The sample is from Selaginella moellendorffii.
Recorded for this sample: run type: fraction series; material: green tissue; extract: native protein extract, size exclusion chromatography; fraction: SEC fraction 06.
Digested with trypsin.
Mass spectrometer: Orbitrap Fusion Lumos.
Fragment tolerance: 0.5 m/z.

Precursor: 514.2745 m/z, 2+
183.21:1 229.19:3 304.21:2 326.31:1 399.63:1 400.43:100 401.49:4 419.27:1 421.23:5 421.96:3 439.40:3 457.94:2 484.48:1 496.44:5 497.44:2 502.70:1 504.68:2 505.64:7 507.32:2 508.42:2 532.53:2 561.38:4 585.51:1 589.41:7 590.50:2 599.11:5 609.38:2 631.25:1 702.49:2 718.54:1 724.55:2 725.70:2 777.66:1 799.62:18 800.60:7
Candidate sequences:
1. LDPLGLDER (0.99)
Elemental formula: C44H74N12O16; Calculated monoisotopic mass: 1026.5346 Da; Precursor error: -0.1 ppm; Bond coverage: 4 of 8; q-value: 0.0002; Measured neutral mass: 1026.534 Da; Order not fixed by the main ion series: L1-D2, P3-L4, L6-D7, E8-R9
Interpreted peaks: [(400.43, "y7++"), (799.62, "y7"), (800.60, "y7 13C"), (589.41, "y5"), (421.23, "b4-H2O"), (496.44, "b5"), (439.40, "b4"), (229.19, "b2"), (304.21, "y2"), (590.50, "y5 13C"), (724.55, "b7"), (497.44, "b5 13C")]